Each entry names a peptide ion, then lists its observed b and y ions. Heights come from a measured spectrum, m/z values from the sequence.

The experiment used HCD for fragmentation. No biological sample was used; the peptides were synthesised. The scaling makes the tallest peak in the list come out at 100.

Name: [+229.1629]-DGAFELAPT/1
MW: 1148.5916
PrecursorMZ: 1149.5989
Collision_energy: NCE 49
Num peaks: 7
217.12 9 y2
345.20 78 b1
401.24 3 y4
402.22 89 b2
473.26 100 b3
620.32 30 b4
749.37 10 b5

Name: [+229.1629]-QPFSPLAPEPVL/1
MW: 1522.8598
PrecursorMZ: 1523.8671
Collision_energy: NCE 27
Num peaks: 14
328.22 4 y3
358.23 17 b1
554.32 13 y5
602.35 9 b3
625.36 4 y6
689.38 28 b4
835.49 17 y8
899.52 27 b6
922.52 4 y9
970.56 100 b7
1067.61 1 b8
1166.65 23 y11
1196.65 30 b9
1392.77 12 b11

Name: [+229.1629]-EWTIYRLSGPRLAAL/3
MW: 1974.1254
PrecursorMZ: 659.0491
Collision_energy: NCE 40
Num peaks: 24
132.10 34 y1
203.14 24 y2
274.18 3 y3
359.21 53 b1
527.33 10 y10++
539.80 29 b6++
543.36 4 y5
545.29 39 b2
608.86 8 y11++
639.86 13 b8++
640.41 8 y6
646.34 100 b3
665.40 6 y12++
668.37 32 b9++
697.44 32 y7
715.93 6 y13++
716.89 10 b10++
759.42 57 b4
784.47 75 y8
794.94 4 b11++
808.97 32 y14++
887.00 4 b13++
897.55 49 y9
922.49 14 b5

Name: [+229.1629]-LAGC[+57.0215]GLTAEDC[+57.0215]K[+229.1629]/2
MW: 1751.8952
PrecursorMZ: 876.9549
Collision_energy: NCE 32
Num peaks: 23
343.25 55 b1
376.28 17 y1
414.29 39 b2
471.31 14 b3
536.31 100 y2
631.34 15 b4
651.33 24 y3
688.36 14 b5
705.83 1 y11++
780.38 15 y4
801.45 22 b6
851.41 20 y5
902.50 16 b7
952.46 24 y6
973.53 9 b8
1065.54 5 y7
1102.58 11 b9
1122.57 14 y8
1217.60 37 b10
1282.60 6 y9
1339.62 19 y10
1377.63 3 b11
1410.66 25 y11

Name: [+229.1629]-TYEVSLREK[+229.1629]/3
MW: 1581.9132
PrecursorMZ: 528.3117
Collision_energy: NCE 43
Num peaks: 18
253.16 5 y2++
331.22 30 b1
376.28 45 y1
387.76 7 y4++
431.27 4 y5++
480.81 31 y6++
494.28 38 b2
505.32 52 y2
539.81 10 b7++
545.33 7 y7++
604.33 5 b8++
623.32 100 b3
626.86 15 y8++
722.39 31 b4
809.42 24 b5
861.54 5 y5
922.51 3 b6
1089.65 3 y7

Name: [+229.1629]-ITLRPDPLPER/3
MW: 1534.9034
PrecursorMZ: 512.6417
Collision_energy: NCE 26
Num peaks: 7
175.12 6 y1
357.25 5 b4++
463.29 100 b6++
568.36 3 b8++
611.35 51 y5
681.40 9 b10++
823.43 2 y7

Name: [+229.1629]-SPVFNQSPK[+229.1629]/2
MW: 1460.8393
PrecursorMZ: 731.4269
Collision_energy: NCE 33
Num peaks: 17
317.20 100 b1
376.28 13 y1
414.26 2 b2
473.33 98 y2
475.27 4 y6++
513.32 26 b3
560.36 37 y3
573.33 34 y8++
660.39 19 b4
688.42 14 y4
774.43 14 b5
802.46 21 y5
902.49 16 b6
949.53 19 y6
989.53 23 b7
1048.60 3 y7
1145.65 43 y8

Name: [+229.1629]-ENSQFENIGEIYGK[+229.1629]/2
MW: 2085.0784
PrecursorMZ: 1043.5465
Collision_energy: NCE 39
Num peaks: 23
359.21 59 b1
376.28 51 y1
433.30 100 y2
473.26 46 b2
560.29 42 b3
596.36 94 y3
688.35 80 b4
709.44 43 y4
807.42 21 y12++
835.41 38 b5
838.49 13 y5
895.51 62 y6
964.46 44 b6
1008.59 19 y7
1078.50 53 b7
1122.64 16 y8
1191.58 16 b8
1248.61 9 b9
1251.68 9 y9
1377.65 13 b10
1398.75 6 y10
1490.73 3 b11
1727.88 1 y13

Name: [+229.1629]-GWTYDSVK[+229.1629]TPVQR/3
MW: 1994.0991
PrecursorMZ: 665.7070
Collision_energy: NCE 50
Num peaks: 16
175.12 100 y1
287.19 88 b1
303.18 16 y2
402.25 5 y3
473.27 51 b2
499.30 41 y4
572.36 3 y8++
574.32 57 b3
600.35 10 y5
698.39 5 b8++
737.38 13 b4
852.41 71 b5
939.44 24 b6
957.60 2 y6
1038.51 7 b7
1143.70 3 y8

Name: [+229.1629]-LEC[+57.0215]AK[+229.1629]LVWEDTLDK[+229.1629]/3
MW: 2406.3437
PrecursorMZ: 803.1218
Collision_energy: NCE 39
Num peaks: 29
343.25 23 b1
376.28 100 y1
472.30 23 b2
491.30 27 y2
530.81 54 b5++
587.36 79 b6++
604.39 14 y3
632.33 11 b3
636.89 74 b7++
703.36 8 b4
705.43 38 y4
729.93 15 b8++
794.45 19 b9++
820.46 25 y5
851.97 37 b10++
888.52 4 y11++
902.49 12 b11++
949.50 19 y6
959.03 3 b12++
968.53 6 y12++
1016.54 20 b13++
1033.06 6 y13++
1060.62 6 b5
1135.58 27 y7
1173.71 5 b6
1234.65 7 y8
1272.78 5 b7
1347.74 4 y9
1458.85 1 b8